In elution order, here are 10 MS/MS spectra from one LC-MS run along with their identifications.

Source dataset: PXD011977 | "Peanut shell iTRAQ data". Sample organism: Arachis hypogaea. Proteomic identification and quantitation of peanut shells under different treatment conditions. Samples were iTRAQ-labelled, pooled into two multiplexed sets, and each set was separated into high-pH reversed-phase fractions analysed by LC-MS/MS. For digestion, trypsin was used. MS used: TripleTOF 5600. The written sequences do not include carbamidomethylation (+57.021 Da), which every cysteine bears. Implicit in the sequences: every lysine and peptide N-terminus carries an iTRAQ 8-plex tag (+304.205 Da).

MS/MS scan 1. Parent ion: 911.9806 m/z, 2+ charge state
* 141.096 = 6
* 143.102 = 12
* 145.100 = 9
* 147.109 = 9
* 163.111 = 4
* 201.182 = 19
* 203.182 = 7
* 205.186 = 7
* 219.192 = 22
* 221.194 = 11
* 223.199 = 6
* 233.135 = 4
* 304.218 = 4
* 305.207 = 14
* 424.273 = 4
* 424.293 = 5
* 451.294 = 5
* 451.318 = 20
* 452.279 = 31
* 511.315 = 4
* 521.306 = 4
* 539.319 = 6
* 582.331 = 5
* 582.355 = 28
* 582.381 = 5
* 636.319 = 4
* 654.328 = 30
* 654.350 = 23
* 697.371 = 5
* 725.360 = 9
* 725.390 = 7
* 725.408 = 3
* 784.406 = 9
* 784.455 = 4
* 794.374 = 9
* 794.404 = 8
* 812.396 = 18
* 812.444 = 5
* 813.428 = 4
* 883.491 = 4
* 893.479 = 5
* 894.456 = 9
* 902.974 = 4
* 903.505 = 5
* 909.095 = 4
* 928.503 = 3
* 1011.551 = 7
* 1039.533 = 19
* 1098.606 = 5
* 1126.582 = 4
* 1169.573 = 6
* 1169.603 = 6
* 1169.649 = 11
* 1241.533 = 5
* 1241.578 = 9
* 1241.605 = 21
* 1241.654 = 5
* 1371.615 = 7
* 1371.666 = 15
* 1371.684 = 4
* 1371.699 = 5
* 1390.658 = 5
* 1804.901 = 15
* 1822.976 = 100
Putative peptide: FSDASVQSDMK
Chance of being right: 0.99
Calculated monoisotopic mass: 1821.9392 Da
Matched intensity: 38%
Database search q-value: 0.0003
Precursor neutral mass: 1821.947 Da
Residues the ladder does not order: V6-Q7
Fragment assignments: b1 452.279 | y2 582.355 | b3 654.350 | b9 1241.605 | y1 451.318 | b7 1039.533 | b5 812.396 | y10 1371.666 | y4 784.406 | y5-H2O 894.456 | b5-H2O 794.404 | b4 725.390 | y6 1011.551 | y8 1169.603 | b2 539.319 | b6-H2O 893.479 | a1 424.293 | precursor-H2O^2+ 902.974 | b3-H2O 636.319 | b8 1126.582 | b2-H2O 521.306 | a2 511.315

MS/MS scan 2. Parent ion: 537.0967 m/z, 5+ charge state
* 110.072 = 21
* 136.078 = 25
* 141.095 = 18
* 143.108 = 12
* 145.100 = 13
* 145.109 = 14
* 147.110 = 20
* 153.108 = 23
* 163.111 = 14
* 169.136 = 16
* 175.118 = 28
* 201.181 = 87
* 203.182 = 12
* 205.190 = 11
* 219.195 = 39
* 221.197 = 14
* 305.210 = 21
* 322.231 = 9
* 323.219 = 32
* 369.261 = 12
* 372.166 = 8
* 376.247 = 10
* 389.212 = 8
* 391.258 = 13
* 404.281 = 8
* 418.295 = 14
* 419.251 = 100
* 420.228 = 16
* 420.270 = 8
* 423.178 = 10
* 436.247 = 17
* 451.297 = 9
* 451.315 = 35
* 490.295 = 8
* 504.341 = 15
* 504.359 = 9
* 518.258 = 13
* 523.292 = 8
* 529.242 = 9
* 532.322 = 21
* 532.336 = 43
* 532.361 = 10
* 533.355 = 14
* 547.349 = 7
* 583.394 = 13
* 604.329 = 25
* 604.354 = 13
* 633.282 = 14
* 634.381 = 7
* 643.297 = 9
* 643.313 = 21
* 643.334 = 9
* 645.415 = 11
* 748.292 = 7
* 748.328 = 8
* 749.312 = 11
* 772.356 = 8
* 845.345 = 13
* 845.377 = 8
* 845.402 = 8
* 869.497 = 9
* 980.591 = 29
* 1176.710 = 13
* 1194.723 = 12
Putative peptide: KQDITITGASTLPNDEVDR
Chance of being right: 0.90
Calculated monoisotopic mass: 2680.4493 Da
Matched intensity: 15%
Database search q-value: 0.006
Precursor neutral mass: 2680.447 Da
Residues the ladder does not order: Q2-D3, I6-N14, V17-D18
Fragment assignments: b3 980.591 | y1 175.118 | tag ion 305.210 | y5 633.282 | y4 518.258 | b5-H2O 1176.710 | b5 1194.723 | b1^2+ 369.261 | b6-H2O^2+ 645.415 | y3 389.212 | b4^2+ 547.349

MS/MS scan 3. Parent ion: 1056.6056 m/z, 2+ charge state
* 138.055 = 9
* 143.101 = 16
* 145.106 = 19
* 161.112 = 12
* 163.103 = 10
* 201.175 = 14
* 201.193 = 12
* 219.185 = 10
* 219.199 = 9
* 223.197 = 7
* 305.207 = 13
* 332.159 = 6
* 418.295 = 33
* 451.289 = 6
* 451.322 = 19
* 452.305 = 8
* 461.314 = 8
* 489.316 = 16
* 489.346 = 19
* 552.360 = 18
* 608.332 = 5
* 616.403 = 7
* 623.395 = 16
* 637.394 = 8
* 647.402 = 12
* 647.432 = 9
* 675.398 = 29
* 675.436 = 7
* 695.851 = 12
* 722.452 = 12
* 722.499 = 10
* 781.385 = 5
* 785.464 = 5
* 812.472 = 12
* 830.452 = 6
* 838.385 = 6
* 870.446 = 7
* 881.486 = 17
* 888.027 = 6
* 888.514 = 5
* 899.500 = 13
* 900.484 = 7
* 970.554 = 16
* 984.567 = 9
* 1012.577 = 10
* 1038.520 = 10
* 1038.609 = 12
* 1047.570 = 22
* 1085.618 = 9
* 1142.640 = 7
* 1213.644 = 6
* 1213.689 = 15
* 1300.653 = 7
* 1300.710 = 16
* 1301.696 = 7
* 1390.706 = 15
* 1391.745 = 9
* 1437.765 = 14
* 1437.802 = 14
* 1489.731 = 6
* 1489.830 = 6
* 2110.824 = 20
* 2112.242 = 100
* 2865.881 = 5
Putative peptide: LAWHSAGTFDVATK
Chance of being right: 0.99
Calculated monoisotopic mass: 2111.1625 Da
Matched intensity: 32%
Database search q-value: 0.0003
Precursor neutral mass: 2111.197 Da
Residues the ladder does not order: A2-W3, F9-D10
Fragment assignments: b1 418.295 | precursor-H2O^2+ 1047.570 | y1 451.322 | y2 552.360 | b5-H2O 881.486 | b6 970.554 | y3 623.395 | y10 1300.710 | b10 1390.706 | y9 1213.689 | y11 1437.765 | b5 899.500 | b4 812.472 | b10^2+ 695.851 | y6 984.567 | y7 1085.618 | y8 1142.640

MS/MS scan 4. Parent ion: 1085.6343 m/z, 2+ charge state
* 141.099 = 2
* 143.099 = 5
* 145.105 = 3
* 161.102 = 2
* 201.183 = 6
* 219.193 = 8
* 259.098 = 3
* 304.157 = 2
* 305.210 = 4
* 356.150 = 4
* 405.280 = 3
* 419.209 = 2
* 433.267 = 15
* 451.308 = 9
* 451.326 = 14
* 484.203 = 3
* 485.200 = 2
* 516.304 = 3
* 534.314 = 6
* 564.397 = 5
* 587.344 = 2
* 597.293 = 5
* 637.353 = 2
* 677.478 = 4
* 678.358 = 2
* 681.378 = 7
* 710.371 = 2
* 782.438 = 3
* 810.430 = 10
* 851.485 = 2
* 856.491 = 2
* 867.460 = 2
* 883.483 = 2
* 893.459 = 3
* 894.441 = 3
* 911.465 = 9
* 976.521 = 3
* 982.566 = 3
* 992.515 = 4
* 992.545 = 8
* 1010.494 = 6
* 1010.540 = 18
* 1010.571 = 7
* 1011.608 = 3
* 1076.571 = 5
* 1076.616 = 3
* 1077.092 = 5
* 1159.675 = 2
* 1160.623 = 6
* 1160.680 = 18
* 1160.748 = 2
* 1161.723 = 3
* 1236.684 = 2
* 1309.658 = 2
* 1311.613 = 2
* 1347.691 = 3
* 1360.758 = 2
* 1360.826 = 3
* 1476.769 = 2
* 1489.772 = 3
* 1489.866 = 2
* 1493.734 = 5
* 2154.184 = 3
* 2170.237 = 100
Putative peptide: QTFETVPEEQLLK
Chance of being right: 0.99
Calculated monoisotopic mass: 2169.2143 Da
Matched intensity: 40%
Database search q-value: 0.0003
Precursor neutral mass: 2169.254 Da
Residues the ladder does not order: P7-Q10
Fragment assignments: b6 1010.540 | y7 1160.680 | b1 433.267 | y1 451.326 | b4 810.430 | b5 911.465 | b6-H2O 992.545 | b3 681.378 | b2 534.314 | precursor-NH3^2+ 1077.092 | y2 564.397 | b10 1493.734 | tag ion 305.210 | y3 677.478 | int(PEEQ) 484.203 | b2-H2O 516.304 | y9 1360.826 | b5-NH3 894.441 | b5-H2O 893.459 | precursor-H2O^2+ 1076.616 | b9-H2O 1347.691 | a1 405.280 | int(PEEQLL) 710.371 | y10 1489.866 | a5 883.483

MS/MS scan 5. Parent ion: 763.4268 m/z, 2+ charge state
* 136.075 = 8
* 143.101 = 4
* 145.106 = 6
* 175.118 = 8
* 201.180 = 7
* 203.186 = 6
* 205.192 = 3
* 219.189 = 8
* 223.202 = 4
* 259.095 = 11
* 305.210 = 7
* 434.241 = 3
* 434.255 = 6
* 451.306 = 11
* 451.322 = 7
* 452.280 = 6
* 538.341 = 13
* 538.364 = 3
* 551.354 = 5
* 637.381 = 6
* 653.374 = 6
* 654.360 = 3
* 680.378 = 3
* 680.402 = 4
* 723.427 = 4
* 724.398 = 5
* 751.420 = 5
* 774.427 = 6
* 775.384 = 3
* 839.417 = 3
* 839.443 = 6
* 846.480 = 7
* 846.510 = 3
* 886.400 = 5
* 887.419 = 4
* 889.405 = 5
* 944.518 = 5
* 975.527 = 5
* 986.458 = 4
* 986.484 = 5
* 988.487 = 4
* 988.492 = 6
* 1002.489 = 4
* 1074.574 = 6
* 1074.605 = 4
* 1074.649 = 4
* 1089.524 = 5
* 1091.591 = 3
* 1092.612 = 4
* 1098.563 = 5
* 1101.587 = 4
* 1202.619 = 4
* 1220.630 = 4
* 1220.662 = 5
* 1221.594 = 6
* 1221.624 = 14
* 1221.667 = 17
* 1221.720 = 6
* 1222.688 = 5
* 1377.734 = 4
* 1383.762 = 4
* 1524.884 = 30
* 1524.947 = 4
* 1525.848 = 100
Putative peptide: FVEPVYNVVR
Chance of being right: 0.90
Calculated monoisotopic mass: 1524.8607 Da
Matched intensity: 10%
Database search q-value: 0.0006
Precursor neutral mass: 1524.839 Da
Residues the ladder does not order: P4-V9
Fragment assignments: y1 175.118 | imm. Y 136.075 | y7 846.480 | b1 452.280 | b2 551.354 | y8 975.527 | b3 680.402 | y9 1074.605

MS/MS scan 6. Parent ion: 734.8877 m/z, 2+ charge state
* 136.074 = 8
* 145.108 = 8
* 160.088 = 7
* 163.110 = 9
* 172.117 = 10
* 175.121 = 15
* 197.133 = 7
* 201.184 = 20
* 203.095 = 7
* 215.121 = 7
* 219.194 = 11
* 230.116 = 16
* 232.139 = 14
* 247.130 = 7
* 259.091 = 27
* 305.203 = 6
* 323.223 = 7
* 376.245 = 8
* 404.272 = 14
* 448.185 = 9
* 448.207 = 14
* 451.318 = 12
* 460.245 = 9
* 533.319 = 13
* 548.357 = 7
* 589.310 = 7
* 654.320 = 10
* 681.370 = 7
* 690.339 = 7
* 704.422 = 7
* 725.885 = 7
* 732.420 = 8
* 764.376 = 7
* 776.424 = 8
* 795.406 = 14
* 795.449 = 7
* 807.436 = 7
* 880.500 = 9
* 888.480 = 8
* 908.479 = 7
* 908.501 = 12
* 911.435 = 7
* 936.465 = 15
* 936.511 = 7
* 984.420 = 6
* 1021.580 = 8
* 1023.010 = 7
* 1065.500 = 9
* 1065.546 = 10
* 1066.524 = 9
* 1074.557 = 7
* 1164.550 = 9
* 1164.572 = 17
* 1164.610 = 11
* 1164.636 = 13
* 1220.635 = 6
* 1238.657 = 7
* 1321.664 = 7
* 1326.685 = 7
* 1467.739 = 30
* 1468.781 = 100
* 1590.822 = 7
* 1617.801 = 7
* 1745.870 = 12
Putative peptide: VEFVTEVEGR
Chance of being right: 0.90
Calculated monoisotopic mass: 1467.7876 Da
Matched intensity: 29%
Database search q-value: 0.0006
Precursor neutral mass: 1467.761 Da
Residues the ladder does not order: F3-V4, V7-E8
Fragment assignments: precursor 1468.781 | y8 936.465 | y1 175.121 | y2 232.139 | b1 404.272 | b2 533.319 | b5 880.500 | y9 1065.500 | y4 460.245 | y6 690.339 | precursor-H2O^2+ 725.885

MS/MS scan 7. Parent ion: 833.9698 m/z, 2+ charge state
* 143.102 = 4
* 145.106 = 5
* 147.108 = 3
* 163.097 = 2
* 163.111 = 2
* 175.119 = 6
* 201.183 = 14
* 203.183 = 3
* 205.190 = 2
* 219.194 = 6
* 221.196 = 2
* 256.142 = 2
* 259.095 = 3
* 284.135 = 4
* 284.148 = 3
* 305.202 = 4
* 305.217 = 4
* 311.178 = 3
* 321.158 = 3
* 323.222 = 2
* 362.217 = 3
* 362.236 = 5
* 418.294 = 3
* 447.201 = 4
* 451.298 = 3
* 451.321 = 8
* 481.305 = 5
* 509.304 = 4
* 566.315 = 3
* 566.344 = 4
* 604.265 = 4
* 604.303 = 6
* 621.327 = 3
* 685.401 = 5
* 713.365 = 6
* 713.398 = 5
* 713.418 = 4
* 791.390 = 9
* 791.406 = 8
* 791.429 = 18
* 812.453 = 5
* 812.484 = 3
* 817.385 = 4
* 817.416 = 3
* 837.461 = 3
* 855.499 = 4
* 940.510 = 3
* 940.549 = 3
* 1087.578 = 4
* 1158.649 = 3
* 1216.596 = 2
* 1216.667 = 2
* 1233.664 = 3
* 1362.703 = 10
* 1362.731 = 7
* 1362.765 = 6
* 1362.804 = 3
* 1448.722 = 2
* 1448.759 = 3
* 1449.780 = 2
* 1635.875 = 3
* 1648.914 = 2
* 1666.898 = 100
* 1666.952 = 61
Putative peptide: GFGFVQFEK
Chance of being right: 0.90
Calculated monoisotopic mass: 1665.9340 Da
Matched intensity: 27%
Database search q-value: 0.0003
Precursor neutral mass: 1665.925 Da
Residues the ladder does not order: none
Fragment assignments: precursor 1666.952 | y1 451.321 | b1 362.236 | a4 685.401 | a2 481.305 | b5 812.453 | b4 713.398 | b2 509.304 | y4 855.499 | b7 1087.578 | y4-H2O 837.461 | b6 940.510 | y7 1158.649 | b3 566.315

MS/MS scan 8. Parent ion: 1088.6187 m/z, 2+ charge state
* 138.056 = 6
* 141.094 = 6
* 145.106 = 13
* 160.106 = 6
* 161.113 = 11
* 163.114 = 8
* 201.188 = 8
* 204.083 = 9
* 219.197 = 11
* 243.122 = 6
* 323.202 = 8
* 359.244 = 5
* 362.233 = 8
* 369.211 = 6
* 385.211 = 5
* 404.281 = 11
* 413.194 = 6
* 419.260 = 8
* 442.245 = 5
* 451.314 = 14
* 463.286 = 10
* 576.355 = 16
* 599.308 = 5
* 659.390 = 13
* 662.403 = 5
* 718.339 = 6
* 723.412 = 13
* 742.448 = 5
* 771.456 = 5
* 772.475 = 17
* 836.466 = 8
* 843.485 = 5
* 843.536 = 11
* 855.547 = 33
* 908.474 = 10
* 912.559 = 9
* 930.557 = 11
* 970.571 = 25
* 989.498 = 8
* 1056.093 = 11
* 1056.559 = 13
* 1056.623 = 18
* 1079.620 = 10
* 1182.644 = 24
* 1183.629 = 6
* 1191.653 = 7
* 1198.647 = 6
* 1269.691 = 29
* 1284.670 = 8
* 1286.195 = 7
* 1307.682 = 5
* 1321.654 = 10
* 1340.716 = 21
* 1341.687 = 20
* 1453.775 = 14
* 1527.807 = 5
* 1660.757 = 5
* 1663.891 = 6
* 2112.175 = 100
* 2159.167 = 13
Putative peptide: GTLM[Oxidation]IASPDDLAAIQALR
Chance of being right: 0.99
Calculated monoisotopic mass: 2175.1876 Da
Matched intensity: 32%
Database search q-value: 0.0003
Precursor neutral mass: 2175.223 Da
Residues the ladder does not order: P8-D9, A12-Q15, A16-R18
Fragment assignments: y8 855.547 | y12 1269.691 | y9 970.571 | y11 1182.644 | y13 1340.716 | b3 576.355 | y14 1453.775 | b4 723.412 | b7-CH4SO 930.557 | b10 1321.654 | b2 463.286 | b1 362.233 | int(IASP) 369.211 | y3 359.244 | y7 742.448

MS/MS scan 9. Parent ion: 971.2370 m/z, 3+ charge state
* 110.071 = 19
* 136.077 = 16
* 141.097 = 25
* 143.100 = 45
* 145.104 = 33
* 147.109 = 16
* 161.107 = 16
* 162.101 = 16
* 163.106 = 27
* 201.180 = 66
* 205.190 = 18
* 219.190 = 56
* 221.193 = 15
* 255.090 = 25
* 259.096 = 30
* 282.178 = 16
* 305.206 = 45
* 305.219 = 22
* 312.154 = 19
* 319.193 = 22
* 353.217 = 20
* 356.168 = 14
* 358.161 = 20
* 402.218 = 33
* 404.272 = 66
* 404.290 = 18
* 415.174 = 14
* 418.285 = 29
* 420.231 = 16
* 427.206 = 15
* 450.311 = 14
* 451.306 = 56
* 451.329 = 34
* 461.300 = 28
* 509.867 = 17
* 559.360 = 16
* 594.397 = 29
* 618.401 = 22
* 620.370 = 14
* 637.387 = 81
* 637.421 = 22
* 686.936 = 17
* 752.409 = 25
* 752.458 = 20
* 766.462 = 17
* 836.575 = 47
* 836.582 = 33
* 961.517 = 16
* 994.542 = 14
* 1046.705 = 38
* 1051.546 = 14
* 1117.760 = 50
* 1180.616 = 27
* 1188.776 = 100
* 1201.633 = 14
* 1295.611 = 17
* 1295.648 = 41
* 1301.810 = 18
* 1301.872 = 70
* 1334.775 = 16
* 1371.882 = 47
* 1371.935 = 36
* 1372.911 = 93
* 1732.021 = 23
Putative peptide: VKPLAALAMIDEGELDWK
Chance of being right: 0.99
Calculated monoisotopic mass: 2910.6657 Da
Matched intensity: 32%
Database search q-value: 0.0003
Precursor neutral mass: 2910.689 Da
Residues the ladder does not order: V1-K2, P3-L4, M9-I10, E12-G13, E14-D16, W17-K18
Fragment assignments: b6 1188.776 | b8 1372.911 | y2 637.387 | b7 1301.872 | b5 1117.760 | y8 1295.648 | b4 1046.705 | b2 836.582 | y7 1180.616 | int(PLAA) 353.217 | int(IDE) 358.161 | int(PLA) 282.178 | y5 994.542 | y2-NH3 620.370

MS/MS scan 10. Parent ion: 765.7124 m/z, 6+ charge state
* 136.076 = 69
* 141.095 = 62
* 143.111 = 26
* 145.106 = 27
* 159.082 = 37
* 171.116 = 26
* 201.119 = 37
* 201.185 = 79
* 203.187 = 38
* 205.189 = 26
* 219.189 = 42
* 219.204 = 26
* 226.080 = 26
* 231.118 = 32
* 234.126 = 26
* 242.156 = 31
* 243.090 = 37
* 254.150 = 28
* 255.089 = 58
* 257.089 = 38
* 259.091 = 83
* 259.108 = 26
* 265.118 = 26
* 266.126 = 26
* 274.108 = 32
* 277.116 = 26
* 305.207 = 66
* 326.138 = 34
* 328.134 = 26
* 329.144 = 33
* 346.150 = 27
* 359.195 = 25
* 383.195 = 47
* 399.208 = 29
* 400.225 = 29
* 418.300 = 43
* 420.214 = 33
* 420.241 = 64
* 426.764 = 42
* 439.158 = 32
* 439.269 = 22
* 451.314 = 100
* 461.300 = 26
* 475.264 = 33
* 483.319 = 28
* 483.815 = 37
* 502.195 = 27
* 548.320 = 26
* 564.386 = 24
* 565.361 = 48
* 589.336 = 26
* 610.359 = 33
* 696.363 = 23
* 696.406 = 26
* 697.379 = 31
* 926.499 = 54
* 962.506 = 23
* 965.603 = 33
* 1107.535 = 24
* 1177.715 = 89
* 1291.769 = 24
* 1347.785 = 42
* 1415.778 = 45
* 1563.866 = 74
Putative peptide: DKLPDIGSEYEGDADTVSDAVEFVLQNFTEMNK
Chance of being right: 0.90
Calculated monoisotopic mass: 4588.2935 Da
Matched intensity: 27%
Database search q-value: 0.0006
Precursor neutral mass: 4588.231 Da
Residues the ladder does not order: K2-L3, P4-D5, I6-G7, S8-E9, Y10-D15, T16-F28, T29-E30
Fragment assignments: y1 451.314 | b5 1177.715 | b9 1563.866 | imm. Y 136.076 | b1 420.241 | y5 926.499 | y2 565.361 | int(PDIG) 383.195 | b7 1347.785 | b3^2+ 483.319 | y3 696.406 | b15^2+ 1107.535